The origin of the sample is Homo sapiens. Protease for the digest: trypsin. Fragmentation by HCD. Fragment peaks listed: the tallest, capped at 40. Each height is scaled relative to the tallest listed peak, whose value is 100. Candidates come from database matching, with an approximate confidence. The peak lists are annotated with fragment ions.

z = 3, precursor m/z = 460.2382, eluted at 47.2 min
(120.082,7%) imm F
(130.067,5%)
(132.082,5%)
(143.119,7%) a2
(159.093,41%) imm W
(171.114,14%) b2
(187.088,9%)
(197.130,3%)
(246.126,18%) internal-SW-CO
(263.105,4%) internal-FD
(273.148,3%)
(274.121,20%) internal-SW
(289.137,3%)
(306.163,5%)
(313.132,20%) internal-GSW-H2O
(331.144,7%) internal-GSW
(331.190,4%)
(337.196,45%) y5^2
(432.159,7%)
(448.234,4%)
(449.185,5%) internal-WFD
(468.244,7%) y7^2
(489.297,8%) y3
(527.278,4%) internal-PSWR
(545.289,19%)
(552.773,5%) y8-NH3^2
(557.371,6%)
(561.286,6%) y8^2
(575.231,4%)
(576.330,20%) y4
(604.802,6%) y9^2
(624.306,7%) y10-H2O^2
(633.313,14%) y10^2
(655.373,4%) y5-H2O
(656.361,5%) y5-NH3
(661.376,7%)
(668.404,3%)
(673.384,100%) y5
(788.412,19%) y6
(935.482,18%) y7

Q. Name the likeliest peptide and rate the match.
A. LGSWFDPSWRK
Posterior probability: 0.99
Also possible: none close

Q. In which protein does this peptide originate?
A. BMP/retinoic acid-inducible neural-specific protein 2 (BRINP2, Q9C0B6), residues 538 to 548.

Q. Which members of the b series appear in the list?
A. b2.

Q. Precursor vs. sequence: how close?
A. From the calculated m/z, 460.2349, an error of +7.1 ppm follows.